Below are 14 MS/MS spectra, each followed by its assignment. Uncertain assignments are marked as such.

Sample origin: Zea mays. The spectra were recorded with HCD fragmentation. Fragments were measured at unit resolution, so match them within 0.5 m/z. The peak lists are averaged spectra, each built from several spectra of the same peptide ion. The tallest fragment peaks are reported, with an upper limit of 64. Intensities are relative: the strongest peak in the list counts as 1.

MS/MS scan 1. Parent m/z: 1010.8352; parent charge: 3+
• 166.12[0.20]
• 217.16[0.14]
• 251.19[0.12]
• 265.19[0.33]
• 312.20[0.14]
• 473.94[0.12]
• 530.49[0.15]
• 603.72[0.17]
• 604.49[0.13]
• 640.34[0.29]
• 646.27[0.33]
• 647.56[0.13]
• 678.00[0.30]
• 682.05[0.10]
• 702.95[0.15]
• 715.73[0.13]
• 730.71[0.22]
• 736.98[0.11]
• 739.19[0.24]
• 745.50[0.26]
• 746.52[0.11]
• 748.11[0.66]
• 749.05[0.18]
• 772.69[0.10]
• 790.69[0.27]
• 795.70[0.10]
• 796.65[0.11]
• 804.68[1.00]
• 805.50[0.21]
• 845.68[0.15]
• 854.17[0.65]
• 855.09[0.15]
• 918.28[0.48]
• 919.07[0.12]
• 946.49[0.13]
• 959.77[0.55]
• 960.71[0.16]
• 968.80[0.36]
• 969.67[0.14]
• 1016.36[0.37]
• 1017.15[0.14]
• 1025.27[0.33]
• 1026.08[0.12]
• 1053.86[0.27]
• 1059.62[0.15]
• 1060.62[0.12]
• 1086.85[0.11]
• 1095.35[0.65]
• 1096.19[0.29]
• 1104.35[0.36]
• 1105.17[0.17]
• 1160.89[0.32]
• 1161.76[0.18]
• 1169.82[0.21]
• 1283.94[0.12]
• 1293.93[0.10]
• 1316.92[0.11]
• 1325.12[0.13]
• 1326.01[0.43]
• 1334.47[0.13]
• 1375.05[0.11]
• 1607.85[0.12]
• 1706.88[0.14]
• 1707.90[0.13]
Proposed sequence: HLEEHVSNLM[+15.9949]SSNIVQTLGTMLDTVVF
Confidence: very strong
Chemical formula: C131H212N34O44S2; Theoretical neutral mass: 3029.4838 Da; Matched intensity: 63%
Explained peaks:
mz,ion
166.12,y1
265.19,y2
1326.01,y24^2
251.19,b2
646.27,b5
745.50,b6
946.49,b8
473.94,b8^2
1059.62,b9
530.49,b9^2
603.72,b10^2
647.56,b11^2
748.11,b13^2
1607.85,b14
804.68,b14^2
1706.88,b15
854.17,b15^2
918.28,b16^2
968.80,b17^2
1025.27,b18^2
1053.86,b19^2
702.95,b19^3
1104.35,b20^2
1169.82,b21^2
1283.94,b23^2
1334.47,b24^2
959.77,b17-H2O^2
1095.35,b20-H2O^2
1325.12,b24-H2O^2
746.52,b6+i
1060.62,b9+i
1707.90,b15+i

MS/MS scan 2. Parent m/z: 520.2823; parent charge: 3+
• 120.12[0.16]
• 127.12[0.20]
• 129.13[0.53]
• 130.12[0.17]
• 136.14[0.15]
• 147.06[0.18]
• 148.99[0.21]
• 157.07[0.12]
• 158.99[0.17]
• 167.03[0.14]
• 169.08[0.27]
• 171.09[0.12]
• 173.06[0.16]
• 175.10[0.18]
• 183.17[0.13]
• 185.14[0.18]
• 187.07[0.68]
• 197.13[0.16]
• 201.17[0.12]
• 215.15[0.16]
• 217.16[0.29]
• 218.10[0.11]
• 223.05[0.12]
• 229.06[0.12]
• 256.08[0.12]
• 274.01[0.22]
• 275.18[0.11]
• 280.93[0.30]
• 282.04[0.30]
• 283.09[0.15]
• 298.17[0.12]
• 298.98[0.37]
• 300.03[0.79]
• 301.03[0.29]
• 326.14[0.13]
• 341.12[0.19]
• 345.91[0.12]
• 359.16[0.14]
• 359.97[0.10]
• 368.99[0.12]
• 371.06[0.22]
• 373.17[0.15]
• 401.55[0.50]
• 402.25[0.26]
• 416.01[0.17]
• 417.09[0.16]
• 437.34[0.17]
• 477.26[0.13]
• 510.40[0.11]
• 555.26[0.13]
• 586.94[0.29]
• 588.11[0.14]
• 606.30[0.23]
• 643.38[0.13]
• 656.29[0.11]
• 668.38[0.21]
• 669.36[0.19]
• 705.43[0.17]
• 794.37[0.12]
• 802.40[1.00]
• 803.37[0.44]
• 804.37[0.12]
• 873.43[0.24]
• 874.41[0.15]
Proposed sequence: GDTIGELAPVETTKK
Confidence: very strong
Chemical formula: C67H115N17O25; Theoretical neutral mass: 1557.8250 Da; Matched intensity: 34%; Taxon: Zea mays
Explained peaks:
mz,ion
147.06,y1
477.26,y4
606.30,y5
705.43,y6
802.40,y7
401.55,y7^2
873.43,y8
437.34,y8^2
586.94,y11^2
173.06,b2
274.01,b3
129.13,y1-H2O
256.08,b3-H2O
555.26,b6-H2O
359.16,y3-NH3 or a4
803.37,y7+i
874.41,y8+i

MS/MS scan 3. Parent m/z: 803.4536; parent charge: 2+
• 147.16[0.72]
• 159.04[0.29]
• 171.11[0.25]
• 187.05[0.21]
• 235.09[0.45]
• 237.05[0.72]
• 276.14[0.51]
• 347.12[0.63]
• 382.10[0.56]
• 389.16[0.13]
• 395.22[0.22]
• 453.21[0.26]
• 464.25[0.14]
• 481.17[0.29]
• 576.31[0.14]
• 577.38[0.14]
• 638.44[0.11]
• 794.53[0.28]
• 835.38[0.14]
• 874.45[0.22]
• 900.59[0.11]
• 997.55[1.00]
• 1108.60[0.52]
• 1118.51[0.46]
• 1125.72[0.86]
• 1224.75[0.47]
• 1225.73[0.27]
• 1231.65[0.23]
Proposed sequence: FPHVQPLAIDLVEK
Confidence: very strong
Chemical formula: C76H120N18O20; Theoretical neutral mass: 1604.8926 Da; Matched intensity: 65%
Explained peaks:
mz,ion
147.16,y1
276.14,y2
900.59,y8
997.55,y9
1125.72,y10
1224.75,y11
382.10,b3
481.17,b4
1118.51,b10
1231.65,b11
1108.60,y10-NH3
464.25,b4-NH3
453.21,a4
794.53,p-H2O^2
1225.73,y11+i

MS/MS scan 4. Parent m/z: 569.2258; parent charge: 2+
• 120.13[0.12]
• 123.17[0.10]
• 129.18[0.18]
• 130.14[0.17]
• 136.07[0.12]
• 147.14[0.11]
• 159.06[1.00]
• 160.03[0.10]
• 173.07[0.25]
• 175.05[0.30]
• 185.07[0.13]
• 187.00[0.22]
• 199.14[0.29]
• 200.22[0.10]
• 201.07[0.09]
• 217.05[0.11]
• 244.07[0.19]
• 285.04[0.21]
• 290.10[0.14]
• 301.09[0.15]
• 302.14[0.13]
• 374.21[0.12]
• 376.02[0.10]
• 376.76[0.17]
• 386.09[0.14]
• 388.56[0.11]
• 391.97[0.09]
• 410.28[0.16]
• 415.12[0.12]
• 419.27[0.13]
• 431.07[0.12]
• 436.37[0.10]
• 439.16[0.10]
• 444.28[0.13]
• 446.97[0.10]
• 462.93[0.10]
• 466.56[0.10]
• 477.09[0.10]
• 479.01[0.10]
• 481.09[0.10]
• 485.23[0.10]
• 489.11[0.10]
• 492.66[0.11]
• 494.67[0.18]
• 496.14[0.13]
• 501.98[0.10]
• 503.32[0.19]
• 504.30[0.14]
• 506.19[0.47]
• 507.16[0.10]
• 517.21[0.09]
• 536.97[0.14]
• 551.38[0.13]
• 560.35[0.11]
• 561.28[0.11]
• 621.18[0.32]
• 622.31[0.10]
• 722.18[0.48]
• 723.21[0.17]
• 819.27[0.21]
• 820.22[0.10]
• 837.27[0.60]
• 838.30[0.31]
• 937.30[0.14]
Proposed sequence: GGWDTDSEDR
Confidence: very strong
Chemical formula: C45H64N14O21; Theoretical neutral mass: 1136.4370 Da; Matched intensity: 44%; Taxon: Zea mays
Explained peaks:
mz,ion
175.05,y1
290.10,y2
506.19,y4
621.18,y5
722.18,y6
837.27,y7
301.09,b3
517.21,b5
489.11,y4-NH3
819.27,y7-H2O
419.27,y3 or y7^2
560.35,p-H2O^2
159.06,imm W
507.16,y4+i
622.31,y5+i
723.21,y6+i
820.22,y7-H2O+i
838.30,y7+i

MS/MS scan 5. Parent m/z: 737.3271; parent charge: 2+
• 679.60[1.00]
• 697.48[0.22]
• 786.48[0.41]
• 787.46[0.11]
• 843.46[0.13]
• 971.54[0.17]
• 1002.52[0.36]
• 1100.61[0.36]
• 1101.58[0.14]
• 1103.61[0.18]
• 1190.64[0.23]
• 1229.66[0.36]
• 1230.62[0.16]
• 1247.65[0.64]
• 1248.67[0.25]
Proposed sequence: KGSTSEALS[+79.9663]QEEK
Confidence: moderate
Next best: KGSTS[+79.9663]EALSQEEK, very weak
Explained peaks, assuming the first:
mz,ion
786.48,y7-H3PO4
1002.52,y9-H3PO4
1103.61,y10-H3PO4
1190.64,y11-H3PO4
1247.65,y12-H3PO4
843.46,b9-H3PO4
971.54,b10-H3PO4
1229.66,b12-H3PO4
1100.61,y9 or b11-H3PO4
787.46,y7-H3PO4+i
1230.62,b12-H3PO4+i
1248.67,y12-H3PO4+i

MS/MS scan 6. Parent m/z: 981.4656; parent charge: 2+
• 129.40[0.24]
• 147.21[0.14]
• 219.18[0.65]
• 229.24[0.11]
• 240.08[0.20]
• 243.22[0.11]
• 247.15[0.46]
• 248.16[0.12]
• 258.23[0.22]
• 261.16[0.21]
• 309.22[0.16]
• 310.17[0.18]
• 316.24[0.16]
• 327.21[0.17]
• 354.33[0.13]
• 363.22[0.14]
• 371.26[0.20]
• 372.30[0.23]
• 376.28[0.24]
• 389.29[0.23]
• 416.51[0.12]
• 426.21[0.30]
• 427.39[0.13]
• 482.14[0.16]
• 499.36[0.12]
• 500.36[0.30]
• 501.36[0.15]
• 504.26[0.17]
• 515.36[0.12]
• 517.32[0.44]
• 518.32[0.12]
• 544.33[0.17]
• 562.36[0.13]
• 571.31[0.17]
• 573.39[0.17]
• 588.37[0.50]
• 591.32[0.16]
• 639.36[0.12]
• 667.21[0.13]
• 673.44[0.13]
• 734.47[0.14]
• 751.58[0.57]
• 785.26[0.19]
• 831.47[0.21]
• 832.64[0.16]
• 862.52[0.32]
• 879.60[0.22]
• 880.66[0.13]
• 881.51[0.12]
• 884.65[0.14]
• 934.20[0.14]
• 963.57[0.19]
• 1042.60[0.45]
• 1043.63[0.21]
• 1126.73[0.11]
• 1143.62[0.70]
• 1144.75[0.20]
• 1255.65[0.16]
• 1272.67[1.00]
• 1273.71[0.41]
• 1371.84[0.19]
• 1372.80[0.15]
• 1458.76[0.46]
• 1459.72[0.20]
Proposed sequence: FVEQSVETYQYAQQNK
Confidence: very strong
Chemical formula: C87H128N22O30; Theoretical neutral mass: 1960.9167 Da; Matched intensity: 70%
Explained peaks:
mz,ion
147.21,y1
261.16,y2
389.29,y3
517.32,y4
588.37,y5
751.58,y6
879.60,y7
1042.60,y8
1143.62,y9
1272.67,y10
1371.84,y11
1458.76,y12
247.15,b2
376.28,b3
504.26,b4
591.32,b5
243.22,y2-H2O
371.26,y3-H2O
372.30,y3-NH3
499.36,y4-H2O
500.36,y4-NH3
571.31,y5-NH3
734.47,y6-NH3
862.52,y7-NH3
1255.65,y10-NH3
229.24,b2-H2O
573.39,b5-H2O
673.44,b6-NH3
219.18,a2
518.32,y4+i
880.66,y7+i
1043.63,y8+i
1144.75,y9+i
1273.71,y10+i
1372.80,y11+i
1459.72,y12+i

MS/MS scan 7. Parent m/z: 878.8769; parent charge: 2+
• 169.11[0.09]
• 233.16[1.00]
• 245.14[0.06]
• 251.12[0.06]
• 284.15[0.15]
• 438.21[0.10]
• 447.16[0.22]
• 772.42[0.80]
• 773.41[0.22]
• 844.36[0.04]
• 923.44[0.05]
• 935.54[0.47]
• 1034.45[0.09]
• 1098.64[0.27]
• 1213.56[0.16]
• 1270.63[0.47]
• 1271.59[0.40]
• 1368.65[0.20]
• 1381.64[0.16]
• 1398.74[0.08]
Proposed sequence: IFQGDYYSTGS[+79.9663]PVDK
Confidence: moderate
Next best: IFQGDYYS[+79.9663]TGSPVDK, very weak; IFQGDYYST[+79.9663]GSPVDK, very weak
Explained peaks, assuming the first:
mz,ion
1368.65,y12
245.14,y2-NH3
772.42,y8-H3PO4
935.54,y9-H3PO4
1098.64,y10-H3PO4
1213.56,y11-H3PO4
1270.63,y12-H3PO4
1398.74,y13-H3PO4
233.16,a2
773.41,y8-H3PO4+i
1271.59,y12-H3PO4+i

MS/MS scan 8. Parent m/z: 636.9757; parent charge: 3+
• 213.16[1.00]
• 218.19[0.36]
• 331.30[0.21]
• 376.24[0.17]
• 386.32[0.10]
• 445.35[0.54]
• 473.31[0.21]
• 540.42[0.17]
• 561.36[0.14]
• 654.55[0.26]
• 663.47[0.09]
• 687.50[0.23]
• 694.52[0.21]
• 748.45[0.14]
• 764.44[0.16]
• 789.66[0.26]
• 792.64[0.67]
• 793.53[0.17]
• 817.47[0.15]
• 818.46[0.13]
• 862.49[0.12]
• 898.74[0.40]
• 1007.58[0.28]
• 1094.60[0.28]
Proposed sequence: IPDFLDNSFYHNN[+0.9840]LAK
Confidence: weak
Next best: IPDFLDNSFYHN[+0.9840]NLAK, weak
Explained peaks, assuming the first:
mz,ion
218.19,y2
331.30,y3
1007.58,y8
1094.60,y9
792.64,y13^2
898.74,y15^2
473.31,b4
789.66,b13^2
445.35,a4

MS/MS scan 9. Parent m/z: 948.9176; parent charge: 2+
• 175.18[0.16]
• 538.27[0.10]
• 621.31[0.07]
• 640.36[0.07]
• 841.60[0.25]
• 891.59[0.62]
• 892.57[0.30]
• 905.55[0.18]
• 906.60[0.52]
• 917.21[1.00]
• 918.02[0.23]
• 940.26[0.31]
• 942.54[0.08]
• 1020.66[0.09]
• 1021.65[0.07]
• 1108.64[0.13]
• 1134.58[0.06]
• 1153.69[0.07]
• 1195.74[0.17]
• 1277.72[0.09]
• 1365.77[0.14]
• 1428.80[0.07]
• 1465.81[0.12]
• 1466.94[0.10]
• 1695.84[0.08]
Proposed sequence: HDDTSM[+15.9949]SSEPIETIYR
Confidence: strong
Chemical formula: C78H121N21O32S; Theoretical neutral mass: 1895.8207 Da; Matched intensity: 34%
Explained peaks:
mz,ion
175.18,y1
891.59,y7
1020.66,y8
1428.80,y12
538.27,b5-H2O
940.26,p-H2O^2
892.57,y7+i
1021.65,y8+i

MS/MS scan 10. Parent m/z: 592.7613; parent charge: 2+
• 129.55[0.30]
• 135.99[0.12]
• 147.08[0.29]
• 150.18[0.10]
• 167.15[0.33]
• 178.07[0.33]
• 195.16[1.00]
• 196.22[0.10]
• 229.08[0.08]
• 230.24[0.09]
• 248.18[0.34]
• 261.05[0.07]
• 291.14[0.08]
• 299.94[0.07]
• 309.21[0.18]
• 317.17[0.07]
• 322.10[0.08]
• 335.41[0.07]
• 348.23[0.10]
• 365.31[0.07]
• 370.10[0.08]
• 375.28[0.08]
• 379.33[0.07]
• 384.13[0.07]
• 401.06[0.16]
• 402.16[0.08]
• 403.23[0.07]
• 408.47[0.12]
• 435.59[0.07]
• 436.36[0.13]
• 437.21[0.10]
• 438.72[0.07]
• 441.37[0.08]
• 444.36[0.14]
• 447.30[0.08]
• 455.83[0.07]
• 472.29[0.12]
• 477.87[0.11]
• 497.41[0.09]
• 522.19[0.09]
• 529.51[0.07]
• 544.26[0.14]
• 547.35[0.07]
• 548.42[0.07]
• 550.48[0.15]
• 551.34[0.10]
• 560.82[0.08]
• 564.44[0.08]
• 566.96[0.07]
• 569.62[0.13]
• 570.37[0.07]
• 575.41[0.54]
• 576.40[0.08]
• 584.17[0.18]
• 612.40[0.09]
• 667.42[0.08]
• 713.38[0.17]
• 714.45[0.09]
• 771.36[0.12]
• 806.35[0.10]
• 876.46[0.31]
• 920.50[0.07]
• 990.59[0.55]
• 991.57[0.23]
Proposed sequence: GHNYYNGMTK
Confidence: very strong
Chemical formula: C51H73N15O16S; Theoretical neutral mass: 1183.5080 Da; Matched intensity: 51%
Explained peaks:
mz,ion
147.08,y1
248.18,y2
379.33,y3
436.36,y4
550.48,y5
713.38,y6
876.46,y7
438.72,y7^2
990.59,y8
564.44,y9^2
195.16,b2
309.21,b3
472.29,b4
806.35,b7
230.24,y2-H2O
291.14,b3-H2O
920.50,b8-NH3
167.15,a2
444.36,a4
584.17,p-H2O^2
714.45,y6+i
991.57,y8+i

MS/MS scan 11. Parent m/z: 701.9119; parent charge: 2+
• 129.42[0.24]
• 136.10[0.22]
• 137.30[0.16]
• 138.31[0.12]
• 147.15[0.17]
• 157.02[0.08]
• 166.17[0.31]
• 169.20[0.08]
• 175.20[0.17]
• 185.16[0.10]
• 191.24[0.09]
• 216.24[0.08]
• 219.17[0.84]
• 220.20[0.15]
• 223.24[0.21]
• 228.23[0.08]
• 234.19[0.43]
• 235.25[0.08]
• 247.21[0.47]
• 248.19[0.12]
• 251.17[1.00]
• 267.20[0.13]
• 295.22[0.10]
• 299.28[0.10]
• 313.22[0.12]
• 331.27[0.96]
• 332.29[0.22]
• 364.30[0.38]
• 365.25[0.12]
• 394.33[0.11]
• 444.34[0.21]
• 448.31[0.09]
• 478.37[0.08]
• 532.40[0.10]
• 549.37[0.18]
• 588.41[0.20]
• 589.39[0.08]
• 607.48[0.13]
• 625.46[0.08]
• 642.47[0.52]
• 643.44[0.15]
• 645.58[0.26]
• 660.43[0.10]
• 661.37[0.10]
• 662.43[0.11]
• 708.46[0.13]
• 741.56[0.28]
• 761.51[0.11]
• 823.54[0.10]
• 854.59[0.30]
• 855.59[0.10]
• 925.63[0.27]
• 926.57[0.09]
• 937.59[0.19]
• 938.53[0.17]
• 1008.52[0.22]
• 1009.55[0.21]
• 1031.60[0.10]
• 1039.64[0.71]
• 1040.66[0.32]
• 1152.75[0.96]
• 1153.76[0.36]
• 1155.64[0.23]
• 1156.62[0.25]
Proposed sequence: IHLNALVPAAVER
Confidence: very strong
Chemical formula: C63H107N19O17; Theoretical neutral mass: 1401.8092 Da; Matched intensity: 44%
Explained peaks:
mz,ion
175.20,y1
642.47,y6
741.56,y7
854.59,y8
925.63,y9
1039.64,y10
1152.75,y11
251.17,b2
364.30,b3
478.37,b4
549.37,b5
662.43,b6
761.51,b7
532.40,b5-NH3
223.24,a2
365.25,b3+i
643.44,y6+i
855.59,y8+i
926.57,y9+i
1040.66,y10+i
1153.76,y11+i

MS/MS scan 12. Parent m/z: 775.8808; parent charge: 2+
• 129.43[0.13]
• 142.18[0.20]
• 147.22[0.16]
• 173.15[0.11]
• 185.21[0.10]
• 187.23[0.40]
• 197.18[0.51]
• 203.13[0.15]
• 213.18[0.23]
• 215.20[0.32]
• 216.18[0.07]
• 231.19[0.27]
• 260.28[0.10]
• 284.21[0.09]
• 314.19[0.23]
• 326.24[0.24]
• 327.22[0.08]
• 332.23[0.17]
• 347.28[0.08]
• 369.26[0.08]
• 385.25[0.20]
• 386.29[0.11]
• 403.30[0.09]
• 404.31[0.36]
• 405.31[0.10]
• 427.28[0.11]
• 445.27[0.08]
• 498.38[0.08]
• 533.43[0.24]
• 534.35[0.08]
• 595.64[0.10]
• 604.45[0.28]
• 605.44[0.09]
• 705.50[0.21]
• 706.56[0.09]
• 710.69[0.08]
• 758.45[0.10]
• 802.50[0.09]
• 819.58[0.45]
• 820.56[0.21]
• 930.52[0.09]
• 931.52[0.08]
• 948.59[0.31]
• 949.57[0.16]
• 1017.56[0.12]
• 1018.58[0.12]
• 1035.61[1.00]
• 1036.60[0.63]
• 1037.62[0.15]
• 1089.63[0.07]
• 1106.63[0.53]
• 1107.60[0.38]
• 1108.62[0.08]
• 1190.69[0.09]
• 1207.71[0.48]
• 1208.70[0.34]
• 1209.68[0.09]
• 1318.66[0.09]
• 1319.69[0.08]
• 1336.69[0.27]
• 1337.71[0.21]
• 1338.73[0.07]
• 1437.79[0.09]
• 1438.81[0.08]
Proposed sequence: ITETASENTAEGSIK
Confidence: very strong
Chemical formula: C63H107N17O28; Theoretical neutral mass: 1549.7471 Da; Matched intensity: 76%
Explained peaks:
mz,ion
147.22,y1
260.28,y2
347.28,y3
404.31,y4
533.43,y5
604.45,y6
705.50,y7
819.58,y8
948.59,y9
1035.61,y10
1106.63,y11
1207.71,y12
1336.69,y13
1437.79,y14
215.20,b2
445.27,b4
1018.58,b10
802.50,y8-NH3
1017.56,y10-H2O
1089.63,y11-NH3
1190.69,y12-NH3
1318.66,y13-H2O
710.69,y14-H2O^2
197.18,b2-H2O
326.24,b3-H2O
427.28,b4-H2O
498.38,b5-H2O
187.23,a2
930.52,b9-NH3 or y9-H2O
405.31,y4+i
534.35,y5+i
605.44,y6+i
706.56,y7+i
820.56,y8+i
949.57,y9+i
1036.60,y10+i
1107.60,y11+i
1208.70,y12+i
1337.71,y13+i
1438.81,y14+i

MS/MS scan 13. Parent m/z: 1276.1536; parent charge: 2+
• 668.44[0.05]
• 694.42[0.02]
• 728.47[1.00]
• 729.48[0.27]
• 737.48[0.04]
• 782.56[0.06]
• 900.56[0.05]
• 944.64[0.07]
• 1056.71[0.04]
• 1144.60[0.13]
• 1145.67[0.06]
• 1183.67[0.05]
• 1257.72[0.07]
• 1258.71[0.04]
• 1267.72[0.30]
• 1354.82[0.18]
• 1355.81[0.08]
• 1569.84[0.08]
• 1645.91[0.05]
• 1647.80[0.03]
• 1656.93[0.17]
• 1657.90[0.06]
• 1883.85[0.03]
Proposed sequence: LAAIGLENLSSQSPNLSQPPTEER
Confidence: strong
Chemical formula: C108H179N31O40; Theoretical neutral mass: 2550.2926 Da; Matched intensity: 68%
Explained peaks:
mz,ion
728.47,y6
1056.71,y9
1354.82,y12
1569.84,y14
1656.93,y15
668.44,b7
782.56,b8
729.48,y6+i
1355.81,y12+i
1657.90,y15+i

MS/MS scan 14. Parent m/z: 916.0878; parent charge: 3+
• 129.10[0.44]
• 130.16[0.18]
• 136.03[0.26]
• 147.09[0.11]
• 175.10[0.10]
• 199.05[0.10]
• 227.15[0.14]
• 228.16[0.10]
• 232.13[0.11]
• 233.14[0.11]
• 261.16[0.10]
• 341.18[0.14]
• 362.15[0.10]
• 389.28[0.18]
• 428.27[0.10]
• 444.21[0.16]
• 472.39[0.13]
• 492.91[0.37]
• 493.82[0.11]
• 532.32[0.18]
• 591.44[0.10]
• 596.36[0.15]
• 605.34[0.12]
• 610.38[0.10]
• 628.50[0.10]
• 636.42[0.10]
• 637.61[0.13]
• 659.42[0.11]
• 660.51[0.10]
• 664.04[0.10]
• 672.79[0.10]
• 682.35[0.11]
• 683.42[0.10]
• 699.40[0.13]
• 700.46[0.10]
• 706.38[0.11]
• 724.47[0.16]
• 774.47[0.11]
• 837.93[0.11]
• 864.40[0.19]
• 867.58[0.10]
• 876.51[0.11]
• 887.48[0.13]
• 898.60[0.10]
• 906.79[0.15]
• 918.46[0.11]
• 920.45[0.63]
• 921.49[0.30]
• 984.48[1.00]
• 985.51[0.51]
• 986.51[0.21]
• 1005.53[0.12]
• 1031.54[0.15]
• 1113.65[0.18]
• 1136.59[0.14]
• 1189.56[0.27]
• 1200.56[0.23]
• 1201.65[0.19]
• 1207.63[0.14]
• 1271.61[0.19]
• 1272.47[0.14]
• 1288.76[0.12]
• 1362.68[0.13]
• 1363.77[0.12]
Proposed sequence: KMPSFWSPENSALASEPYQM[+15.9949]SSQK
Confidence: very strong
Chemical formula: C120H180N30O40S2; Theoretical neutral mass: 2745.2415 Da; Matched intensity: 44%
Explained peaks:
mz,ion
147.09,y1
362.15,y3
596.36,y5
724.47,y6
887.48,y7
984.48,y8
492.91,y8^2
1113.65,y9
1200.56,y10
1271.61,y11
636.42,y11^2
591.44,b5
389.28,b6^2
864.40,b7
1362.68,b12
129.10,y1-H2O
706.38,y6-H2O
232.13,a2
444.21,b4 or y7^2
136.03,imm Y
1201.65,y10+i
1272.47,y11+i
1363.77,b12+i